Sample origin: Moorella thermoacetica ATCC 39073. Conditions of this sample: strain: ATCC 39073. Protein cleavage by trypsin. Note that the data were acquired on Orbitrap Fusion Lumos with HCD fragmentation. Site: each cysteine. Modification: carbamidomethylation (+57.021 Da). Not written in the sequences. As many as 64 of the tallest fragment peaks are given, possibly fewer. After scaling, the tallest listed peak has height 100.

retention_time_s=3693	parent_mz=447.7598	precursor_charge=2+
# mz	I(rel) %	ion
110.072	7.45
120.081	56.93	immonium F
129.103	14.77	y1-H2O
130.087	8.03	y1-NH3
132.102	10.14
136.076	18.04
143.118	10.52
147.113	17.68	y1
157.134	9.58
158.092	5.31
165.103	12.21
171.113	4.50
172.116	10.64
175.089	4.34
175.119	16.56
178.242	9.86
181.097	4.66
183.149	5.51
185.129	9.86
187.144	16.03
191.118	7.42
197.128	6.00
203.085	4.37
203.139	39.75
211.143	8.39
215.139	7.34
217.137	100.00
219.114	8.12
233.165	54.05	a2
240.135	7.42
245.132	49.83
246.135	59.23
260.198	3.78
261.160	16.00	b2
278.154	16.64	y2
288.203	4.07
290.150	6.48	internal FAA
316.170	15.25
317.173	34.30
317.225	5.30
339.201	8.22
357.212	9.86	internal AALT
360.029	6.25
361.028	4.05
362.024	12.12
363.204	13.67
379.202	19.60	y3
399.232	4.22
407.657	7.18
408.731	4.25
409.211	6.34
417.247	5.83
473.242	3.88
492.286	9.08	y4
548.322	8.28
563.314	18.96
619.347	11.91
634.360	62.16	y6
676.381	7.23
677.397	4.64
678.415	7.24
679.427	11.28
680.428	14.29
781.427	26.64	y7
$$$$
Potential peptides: {"LFAALTMK": "confident"}
PTMs: none; Molecular formula: C42H71N9O10S; Precursor error: +0.7 ppm; Matched intensity: 32%; Cleavages seen: 6 of 7; Source protein: Putative K(+)-stimulated pyrophosphate-energized sodium pump 1 (hppA1, Q2RIS7); Species: Moorella thermoacetica; Termini: one end was not made by the enzyme; Residues the ladder does not order: none